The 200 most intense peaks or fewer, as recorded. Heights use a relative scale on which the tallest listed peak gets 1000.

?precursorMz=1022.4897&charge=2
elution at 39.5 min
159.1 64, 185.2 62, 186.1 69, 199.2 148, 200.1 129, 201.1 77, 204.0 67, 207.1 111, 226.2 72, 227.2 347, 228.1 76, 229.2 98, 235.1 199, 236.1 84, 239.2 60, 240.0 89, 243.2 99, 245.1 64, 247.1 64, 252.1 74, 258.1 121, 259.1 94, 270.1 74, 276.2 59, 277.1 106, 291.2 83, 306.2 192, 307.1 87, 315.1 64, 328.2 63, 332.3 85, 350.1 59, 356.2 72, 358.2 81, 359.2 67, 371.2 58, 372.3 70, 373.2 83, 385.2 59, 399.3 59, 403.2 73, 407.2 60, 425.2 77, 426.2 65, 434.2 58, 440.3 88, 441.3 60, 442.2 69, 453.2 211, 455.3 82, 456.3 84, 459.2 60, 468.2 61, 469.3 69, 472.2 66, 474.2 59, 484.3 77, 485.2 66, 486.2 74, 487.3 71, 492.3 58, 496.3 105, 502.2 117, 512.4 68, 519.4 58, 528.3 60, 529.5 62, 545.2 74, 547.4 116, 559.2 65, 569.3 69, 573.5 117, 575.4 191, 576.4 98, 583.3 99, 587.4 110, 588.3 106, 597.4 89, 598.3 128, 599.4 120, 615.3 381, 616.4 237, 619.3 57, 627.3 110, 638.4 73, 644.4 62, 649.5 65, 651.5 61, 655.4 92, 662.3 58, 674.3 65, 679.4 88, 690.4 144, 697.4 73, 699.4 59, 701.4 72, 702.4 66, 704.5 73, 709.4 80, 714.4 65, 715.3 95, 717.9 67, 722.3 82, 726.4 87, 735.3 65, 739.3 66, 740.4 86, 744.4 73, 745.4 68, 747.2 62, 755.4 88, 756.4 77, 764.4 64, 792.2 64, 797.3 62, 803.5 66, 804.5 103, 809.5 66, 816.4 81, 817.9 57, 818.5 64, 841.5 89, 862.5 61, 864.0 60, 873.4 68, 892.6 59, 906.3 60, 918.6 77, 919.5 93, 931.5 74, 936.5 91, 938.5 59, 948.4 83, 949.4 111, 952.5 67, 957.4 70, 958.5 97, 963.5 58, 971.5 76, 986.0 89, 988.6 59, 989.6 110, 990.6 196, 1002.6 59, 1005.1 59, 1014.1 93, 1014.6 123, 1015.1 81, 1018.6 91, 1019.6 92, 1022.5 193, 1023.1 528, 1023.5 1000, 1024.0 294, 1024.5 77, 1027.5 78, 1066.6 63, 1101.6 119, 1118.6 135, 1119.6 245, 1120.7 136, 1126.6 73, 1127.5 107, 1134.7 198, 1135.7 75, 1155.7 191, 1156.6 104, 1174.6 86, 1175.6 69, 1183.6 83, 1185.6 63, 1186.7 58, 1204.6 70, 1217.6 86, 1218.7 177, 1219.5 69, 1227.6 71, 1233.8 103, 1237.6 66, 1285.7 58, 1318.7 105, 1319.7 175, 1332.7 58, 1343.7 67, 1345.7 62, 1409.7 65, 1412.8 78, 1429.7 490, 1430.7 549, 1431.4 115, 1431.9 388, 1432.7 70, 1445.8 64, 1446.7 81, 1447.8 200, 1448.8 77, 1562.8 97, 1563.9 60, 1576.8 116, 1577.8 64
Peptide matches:
1) AYAYEGATVEWIDGNIGSK, near certain
Modifications: none
Molecular formula: C92H134N22O31
Monoisotopic mass: 2042.9585 Da
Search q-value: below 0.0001
Precursor neutral mass: 2042.965 Da
Order not fixed by the main ion series: A1-Y2, G6-A7, G14-I16, G17-K19
Interpreted peaks:
291.2 → y3
575.4 → y6
690.4 → y7
803.5 → y8
989.6 → y9
1118.6 → y10
1217.6 → y11
1318.7 → y12
1446.7 → y14
235.1 → b2
306.2 → b3
469.3 → b4
598.3 → b5
726.4 → b7
1429.7 → y14-NH3
207.1 → a2
627.3 → a6
159.1 → W immonium
576.4 → y6 13C
1430.7 → y14-NH3 13C

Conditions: Organism: Nitrosopumilus maritimus SCM1. Conditions of this sample: strain: SCM1; material: whole cells; medium: trace metal clean medium with 1 mM ammonia. Enzyme used for proteolysis: trypsin. For these measurements the instrument was Orbitrap Fusion. Fragment m/z values are accurate only to about 0.5.